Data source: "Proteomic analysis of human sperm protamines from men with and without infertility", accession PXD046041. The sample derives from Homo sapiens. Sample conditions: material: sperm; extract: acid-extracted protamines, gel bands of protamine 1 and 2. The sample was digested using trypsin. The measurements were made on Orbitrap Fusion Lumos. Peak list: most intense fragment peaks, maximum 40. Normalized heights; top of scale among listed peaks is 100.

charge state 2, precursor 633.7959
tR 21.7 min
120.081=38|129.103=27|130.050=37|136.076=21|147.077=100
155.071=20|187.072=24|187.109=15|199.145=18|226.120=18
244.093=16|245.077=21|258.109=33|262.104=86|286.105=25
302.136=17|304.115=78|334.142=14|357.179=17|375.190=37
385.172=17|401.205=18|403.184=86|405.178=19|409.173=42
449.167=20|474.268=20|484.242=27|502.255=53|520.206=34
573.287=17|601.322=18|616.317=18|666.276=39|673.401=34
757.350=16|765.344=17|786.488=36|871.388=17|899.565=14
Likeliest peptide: TSDVVVAGEFDQ - 99%
Formula: C54H83N13O22
Error: -0.2 ppm
Matched intensity: 78%
Bonds covered: 7 of 11
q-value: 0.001
Observed mass: 1265.577 Da
Order not shown by the fragments: T1-D3, A7-E9
Interpreted peaks: 147.077 [y1]; 262.104 [y2]; 409.173 [y3]; 666.276 [y6]; 765.344 [y7]; 304.115 [b3]; 403.184 [b4]; 502.255 [b5]; 601.322 [b6]; 130.050 [y1-NH3]; 244.093 [y2-H2O]; 245.077 [y2-NH3]; 520.206 [y4-H2O]; 286.105 [b3-H2O]; 385.172 [b4-H2O]; 484.242 [b5-H2O]; 375.190 [a4]; 187.072 [int(GE)]; 199.145 [int(VV)]; 258.109 [int(AGE)]; 302.136 [int(SDV)]; 334.142 [int(GEF)]; 357.179 [int(VAGE)]; 401.205 [int(SDVV)]; 405.178 [int(AGEF)]; 449.167 [int(GEFD)]; 120.081 [imm F]